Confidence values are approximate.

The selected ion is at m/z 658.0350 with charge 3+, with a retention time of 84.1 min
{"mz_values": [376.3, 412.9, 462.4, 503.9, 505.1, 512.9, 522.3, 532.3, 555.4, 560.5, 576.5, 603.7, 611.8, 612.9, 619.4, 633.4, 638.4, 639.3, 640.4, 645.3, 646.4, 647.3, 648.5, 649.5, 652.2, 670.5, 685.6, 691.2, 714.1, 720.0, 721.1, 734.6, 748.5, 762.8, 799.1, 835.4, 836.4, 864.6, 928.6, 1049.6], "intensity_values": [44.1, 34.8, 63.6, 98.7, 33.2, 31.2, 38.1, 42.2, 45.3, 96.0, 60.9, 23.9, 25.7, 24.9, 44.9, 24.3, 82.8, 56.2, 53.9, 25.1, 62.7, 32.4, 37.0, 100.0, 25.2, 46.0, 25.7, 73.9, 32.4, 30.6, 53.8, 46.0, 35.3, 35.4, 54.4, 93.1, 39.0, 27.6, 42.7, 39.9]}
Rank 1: (tmt)-TLGHWVTISDQEK(tmt)
Confidence: very high
Runners-up: nothing close
Calculated monoisotopic mass: 1971.0831 Da | Intensity explained: 36% | Bond coverage: 9 of 12 | Source protein: Synaptojanin-2 (SYNJ2, O15056) | Position in protein: 1471-1483 | Species: Homo sapiens | Measured neutral mass: 1971.083 Da
Peaks accounted for:
376.3	y1
633.4	y3
748.5	y4
835.4	y5
1049.6	y7
638.4	b4
412.9	b5++
462.4	b6++
512.9	b7++
670.5	b10++
734.6	b11++
799.1	b12++
603.7	b9-H2O++
652.2	p-H2O+++
836.4	y5 isotope

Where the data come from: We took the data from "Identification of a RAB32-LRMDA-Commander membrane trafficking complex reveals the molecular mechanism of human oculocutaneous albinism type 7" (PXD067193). Sample source (organism): Homo sapiens. The sample: material: GFP-trap pulldown from cultured cells; treatment: GFP-trap pull-down; method: TMT 10plex, high-pH fractionated, SPS-MS3, Proteome Discoverer result file. Cleavage enzyme: trypsin. Ions fragmented via CID. Low-resolution MS/MS; allow 0.5 m/z on fragment masses.